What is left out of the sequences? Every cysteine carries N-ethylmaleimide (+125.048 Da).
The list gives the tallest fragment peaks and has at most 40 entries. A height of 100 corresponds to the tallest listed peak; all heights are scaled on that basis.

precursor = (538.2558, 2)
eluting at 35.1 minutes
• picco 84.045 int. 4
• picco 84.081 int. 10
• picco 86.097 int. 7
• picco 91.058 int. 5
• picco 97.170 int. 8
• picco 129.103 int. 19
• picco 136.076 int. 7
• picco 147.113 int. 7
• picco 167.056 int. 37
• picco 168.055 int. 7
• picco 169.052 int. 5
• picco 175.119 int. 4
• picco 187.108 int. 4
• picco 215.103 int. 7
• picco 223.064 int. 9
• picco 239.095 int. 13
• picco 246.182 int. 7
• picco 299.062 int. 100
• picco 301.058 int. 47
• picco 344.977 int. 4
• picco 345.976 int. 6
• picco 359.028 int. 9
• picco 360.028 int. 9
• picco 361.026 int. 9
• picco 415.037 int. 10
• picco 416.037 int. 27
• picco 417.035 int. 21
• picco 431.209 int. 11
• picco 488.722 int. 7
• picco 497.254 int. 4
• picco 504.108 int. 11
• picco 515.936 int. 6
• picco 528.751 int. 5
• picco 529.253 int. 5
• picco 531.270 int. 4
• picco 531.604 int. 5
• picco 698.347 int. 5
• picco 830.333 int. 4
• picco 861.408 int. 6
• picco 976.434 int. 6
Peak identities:
- E-H2O immonium, 84.045
- K-NH3 immonium, 84.081
- y1-H2O, 129.103
- Y immonium, 136.076
- y1, 147.113
- a2, 187.108
- b2, 215.103
- y2, 246.182
- y7^2, 431.209
- y8^2, 488.722
- precursor-H2O^2, 529.253
- y6, 698.347
- b7, 830.333
- y7, 861.408
- y8, 976.434
Proposed peptide: VDYGHEEVK
Estimated probability: 0.99
Mods: none; Elemental formula: C47H70N12O17; Monoisotopic mass: 1074.4982 Da; Precursor neutral mass: 1074.497 Da

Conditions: The specimen is from Drosophila melanogaster. Experimental condition: strain: S2R+; material: cells; genotype: control knockdown (lacZ dsRNA). Digestion enzyme: trypsin. Setup: Q Exactive Plus, HCD.